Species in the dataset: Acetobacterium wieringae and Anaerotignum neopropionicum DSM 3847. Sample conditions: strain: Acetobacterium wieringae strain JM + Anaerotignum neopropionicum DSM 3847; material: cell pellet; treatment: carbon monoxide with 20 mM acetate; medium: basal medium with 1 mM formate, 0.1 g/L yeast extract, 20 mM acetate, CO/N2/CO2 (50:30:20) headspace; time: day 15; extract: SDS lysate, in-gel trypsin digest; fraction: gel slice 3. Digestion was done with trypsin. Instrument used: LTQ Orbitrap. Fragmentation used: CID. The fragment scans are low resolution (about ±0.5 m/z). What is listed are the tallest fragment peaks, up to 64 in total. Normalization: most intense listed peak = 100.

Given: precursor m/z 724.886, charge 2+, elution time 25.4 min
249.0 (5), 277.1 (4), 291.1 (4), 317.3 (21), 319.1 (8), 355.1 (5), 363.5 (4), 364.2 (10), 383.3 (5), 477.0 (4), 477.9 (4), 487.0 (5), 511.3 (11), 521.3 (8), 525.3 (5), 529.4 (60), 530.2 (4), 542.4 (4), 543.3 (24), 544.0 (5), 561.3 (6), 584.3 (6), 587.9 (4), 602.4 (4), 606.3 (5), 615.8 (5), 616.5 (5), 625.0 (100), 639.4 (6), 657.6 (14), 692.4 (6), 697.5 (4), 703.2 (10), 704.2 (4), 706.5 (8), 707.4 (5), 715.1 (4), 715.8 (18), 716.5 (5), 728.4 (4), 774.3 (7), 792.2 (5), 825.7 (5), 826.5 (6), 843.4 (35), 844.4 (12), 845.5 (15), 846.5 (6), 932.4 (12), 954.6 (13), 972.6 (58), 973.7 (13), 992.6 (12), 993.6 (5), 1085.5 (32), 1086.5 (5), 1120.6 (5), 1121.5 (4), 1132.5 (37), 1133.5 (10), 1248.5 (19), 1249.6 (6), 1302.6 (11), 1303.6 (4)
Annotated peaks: 317.3 [y(3)] | 364.2 [b(3)] | 511.3 [y(5)-H2O] | 529.4 [y(5)] | 530.2 [y(5) isotope] | 543.3 [y(10)++] | 606.3 [b(5)] | 625.0 [y(11)++] | 639.4 [y(6)-H2O] | 657.6 [y(6)] | 703.2 [b(6)-H2O] | 704.2 [b(6)-H2O isotope] | 715.8 [parent-H2O++] | 728.4 [y(7)] | 774.3 [b(7)-H2O] | 826.5 [y(8)-NH3] | 843.4 [y(8)] | 844.4 [y(8) isotope] | 954.6 [y(9)-H2O] | 972.6 [y(9)] | 973.7 [y(9) isotope] | 1085.5 [y(10)] | 1086.5 [y(10) isotope] | 1132.5 [b(10)] | 1133.5 [b(10) isotope] | 1248.5 [y(11)] | 1249.6 [y(11) isotope] | 1302.6 [b(12)] | 1303.6 [b(12) isotope]
Peptide call: SIYLEDAKPDGIK (0.99)
Calculated mass: 1447.7559 Da
Cleavages seen: 9 of 12
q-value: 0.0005
Protein: Acid shock protein (CLNEO_09390, A0A136WH15)
Species: Anaerotignum neopropionicum
Precursor neutral mass: 1447.757 Da